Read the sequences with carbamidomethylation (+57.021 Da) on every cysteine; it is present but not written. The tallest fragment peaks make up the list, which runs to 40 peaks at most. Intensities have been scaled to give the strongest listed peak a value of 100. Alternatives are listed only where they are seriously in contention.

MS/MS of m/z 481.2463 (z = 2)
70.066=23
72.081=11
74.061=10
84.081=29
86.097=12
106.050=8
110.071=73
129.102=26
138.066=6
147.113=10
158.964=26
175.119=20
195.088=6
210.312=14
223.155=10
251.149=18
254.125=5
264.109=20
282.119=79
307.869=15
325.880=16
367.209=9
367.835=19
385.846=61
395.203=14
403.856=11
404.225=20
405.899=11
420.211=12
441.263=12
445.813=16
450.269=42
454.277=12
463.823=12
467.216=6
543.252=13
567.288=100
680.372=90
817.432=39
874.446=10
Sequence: SGHLYASAR
Assignment confidence: 99%
Lower-ranked matches: none
Modifications: none | Monoisotopic mass: 960.4777 Da | Bond coverage: 6 of 8 | Protein: Uncharacterized protein (NVIE_025170, A0A060HTJ9) | Observed mass: 960.478 Da | Stretches of unproven order: A6-A8
Interpreted peaks: y5 (567.288), y6 (680.372), b3 (282.119), Imm-H (110.071), y7 (817.432), y1 (175.119), y4 (404.225), b3-H2O (264.109), internal HL (251.149), b4 (395.203), Imm-L/I (86.097), internal HL-CO (223.155), y8 (874.446), a4 (367.209), internal GH (195.088), a3 (254.125)

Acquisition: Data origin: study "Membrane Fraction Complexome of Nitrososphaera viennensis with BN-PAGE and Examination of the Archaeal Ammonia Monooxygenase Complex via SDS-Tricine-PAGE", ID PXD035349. The sample was obtained from Nitrososphaera viennensis EN76. Sample conditions: strain: EN76; material: membrane fraction; medium: freshwater medium with ammonium chloride and pyruvate; setting: continuous bioreactor culture; extract: n-dodecyl-beta-D-maltoside solubilised membrane proteins, gel bands. Proteolytic enzyme: trypsin. Acquired on Q Exactive HF. The software merged each recognised isotope cluster into one peak at charge 1.